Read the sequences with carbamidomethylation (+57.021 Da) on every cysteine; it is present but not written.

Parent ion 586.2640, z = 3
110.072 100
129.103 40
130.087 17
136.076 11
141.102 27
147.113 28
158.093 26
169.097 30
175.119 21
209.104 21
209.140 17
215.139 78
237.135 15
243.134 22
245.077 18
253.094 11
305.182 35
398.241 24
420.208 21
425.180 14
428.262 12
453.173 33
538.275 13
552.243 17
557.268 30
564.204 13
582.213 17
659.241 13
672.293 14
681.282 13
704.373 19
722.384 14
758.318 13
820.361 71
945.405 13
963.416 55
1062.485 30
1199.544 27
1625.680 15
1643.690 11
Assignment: LEDEAHVYQDHDGTK [99%]
Modified residues: none | Precursor error: +0.1 ppm | Backbone bonds with an ion: 10 of 14 | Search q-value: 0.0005
Assigned peaks:
mz,ion
110.072,imm H
215.139,a(2)
963.416,y(8)
129.103,y(1)-H2O
305.182,y(3)
453.173,internal DEAH
1062.485,y(9)
557.268,y(5)
147.113,y(1)
1199.544,y(10)
243.134,b(2)
420.208,y(4)
209.104,internal AH
245.077,internal ED
130.087,y(1)-NH3
209.140,internal HV-CO
237.135,internal HV
1625.680,y(14)-H2O
672.293,y(6)
945.405,y(8)-H2O
1643.690,y(14)
136.076,imm Y
253.094,internal DH

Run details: Organisms in this study: Spodoptera frugiperda and Trichoplusia ni. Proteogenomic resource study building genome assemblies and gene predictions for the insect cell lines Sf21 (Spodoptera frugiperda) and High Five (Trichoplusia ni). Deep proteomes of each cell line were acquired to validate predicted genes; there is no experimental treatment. The sample: strain: Sf21; material: cells; extract: tryptic peptides, high pH reversed-phase prefractionated; method: MaxQuant Andromeda peak list, HCD FTMS. Proteolytic enzyme: trypsin. The peak lists were processed by MaxQuant, which moves fragments of known charge to their 1+ m/z.